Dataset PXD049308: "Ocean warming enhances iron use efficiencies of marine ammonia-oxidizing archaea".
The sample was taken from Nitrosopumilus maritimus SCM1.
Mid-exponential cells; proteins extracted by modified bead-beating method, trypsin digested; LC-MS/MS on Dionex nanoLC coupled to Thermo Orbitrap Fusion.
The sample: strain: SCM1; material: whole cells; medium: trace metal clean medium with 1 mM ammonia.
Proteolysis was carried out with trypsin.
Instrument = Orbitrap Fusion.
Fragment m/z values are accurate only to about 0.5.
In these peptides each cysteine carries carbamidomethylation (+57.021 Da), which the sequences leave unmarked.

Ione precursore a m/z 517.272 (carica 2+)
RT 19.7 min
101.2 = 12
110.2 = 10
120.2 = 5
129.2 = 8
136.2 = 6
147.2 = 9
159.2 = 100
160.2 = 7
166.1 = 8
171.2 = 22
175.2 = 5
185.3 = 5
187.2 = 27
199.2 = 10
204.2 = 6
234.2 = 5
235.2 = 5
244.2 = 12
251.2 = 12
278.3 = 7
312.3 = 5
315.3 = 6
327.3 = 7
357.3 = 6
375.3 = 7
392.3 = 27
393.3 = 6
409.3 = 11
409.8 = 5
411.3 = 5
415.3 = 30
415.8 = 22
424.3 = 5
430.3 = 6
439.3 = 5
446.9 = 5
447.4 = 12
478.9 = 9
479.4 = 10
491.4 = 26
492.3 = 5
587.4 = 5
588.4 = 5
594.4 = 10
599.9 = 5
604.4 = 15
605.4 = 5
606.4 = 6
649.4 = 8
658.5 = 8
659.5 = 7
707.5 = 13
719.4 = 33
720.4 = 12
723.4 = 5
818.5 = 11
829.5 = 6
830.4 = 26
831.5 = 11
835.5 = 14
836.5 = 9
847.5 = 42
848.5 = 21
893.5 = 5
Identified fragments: 147.2 = y1 +K, 278.3 = y2 +M, 392.3 = y3 +N, 491.4 = y4 +V, 604.4 = y5 +I, 719.4 = y6 +D, 847.5 = y7 +Q, 424.3 = y7^2+, 187.2 = b2 +SV, 315.3 = b3 +Q, 430.3 = b4 +D, 129.2 = y1-18, 375.3 = y3-17, 587.4 = y5-17, 829.5 = y7-18, 830.4 = y7-17, 415.3 = y7-18^2+, 159.2 = a2, 393.3 = y3 isotope, 492.3 = y4 isotope, 605.4 = y5 isotope, 720.4 = y6 isotope, 831.5 = y7-17 isotope, 848.5 = y7 isotope
First choice: SVQDIVNMK, 99%
Formula: C43H76N12O15S
Calculated monoisotopic mass: 1032.5274 Da
Explained intensity: 57%
Backbone bonds with an ion: 7 of 8
Taxon: Nitrosopumilus maritimus